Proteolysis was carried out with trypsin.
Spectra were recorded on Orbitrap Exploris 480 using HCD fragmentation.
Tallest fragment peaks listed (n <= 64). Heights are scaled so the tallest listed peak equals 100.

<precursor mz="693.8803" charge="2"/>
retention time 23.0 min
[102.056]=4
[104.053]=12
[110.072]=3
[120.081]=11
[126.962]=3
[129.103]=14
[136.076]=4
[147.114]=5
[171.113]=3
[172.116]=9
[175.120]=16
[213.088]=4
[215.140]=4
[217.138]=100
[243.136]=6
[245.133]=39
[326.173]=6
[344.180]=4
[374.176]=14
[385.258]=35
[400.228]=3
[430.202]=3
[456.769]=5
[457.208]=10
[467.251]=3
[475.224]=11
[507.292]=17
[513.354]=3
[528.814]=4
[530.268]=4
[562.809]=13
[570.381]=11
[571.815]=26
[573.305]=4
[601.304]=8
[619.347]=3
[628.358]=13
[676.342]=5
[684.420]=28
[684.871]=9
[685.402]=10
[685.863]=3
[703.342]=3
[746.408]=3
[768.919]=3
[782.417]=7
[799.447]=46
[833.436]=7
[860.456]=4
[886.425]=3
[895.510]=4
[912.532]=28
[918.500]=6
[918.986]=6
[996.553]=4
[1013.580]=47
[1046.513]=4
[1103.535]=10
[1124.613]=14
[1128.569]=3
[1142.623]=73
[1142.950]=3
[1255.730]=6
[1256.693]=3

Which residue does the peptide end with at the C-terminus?
R, arginine.

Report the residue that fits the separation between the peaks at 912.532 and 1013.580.
gap=101.048; residue=threonine (T); residue mass=101.048

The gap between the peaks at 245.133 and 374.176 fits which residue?
Observed difference: 129.043. Matching residue: glutamate (E). Residue mass: 129.043.

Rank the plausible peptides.
MIETLDNGKPIR
Confidence in the match: very high, 99%
Runners-up: n/a

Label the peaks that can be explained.
m/z 175.12: y1+
m/z 385.26: y3+
m/z 513.35: y4+
m/z 570.38: y5+
m/z 684.42: y6+
m/z 799.45: y7+
m/z 400.23: y7++
m/z 912.53: y8+
m/z 456.77: y8++
m/z 1013.58: y9+
m/z 507.29: y9++
m/z 1142.62: y10+
m/z 571.82: y10++
m/z 628.36: y11++
m/z 245.13: b2+
m/z 374.18: b3+
m/z 475.22: b4+
m/z 703.34: b6+
m/z 782.42: y7-NH3+
m/z 895.51: y8-NH3+
m/z 996.55: y9-NH3+
m/z 1124.61: y10-H2O+
m/z 562.81: y10-H2O++
m/z 619.35: y11-H2O++
m/z 217.14: a2+
m/z 684.87: p-H2O++
m/z 215.14: internal-TL
m/z 243.14: internal-IE
m/z 102.06: immonium E
m/z 104.05: immonium M

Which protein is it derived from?
Aldehyde dehydrogenase B (DEACI_0771, A0A8S0WW96), residues 90 to 101.

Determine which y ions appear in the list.
y1, y3, y4, y5, y6, y7, y8, y9, y10 and y11.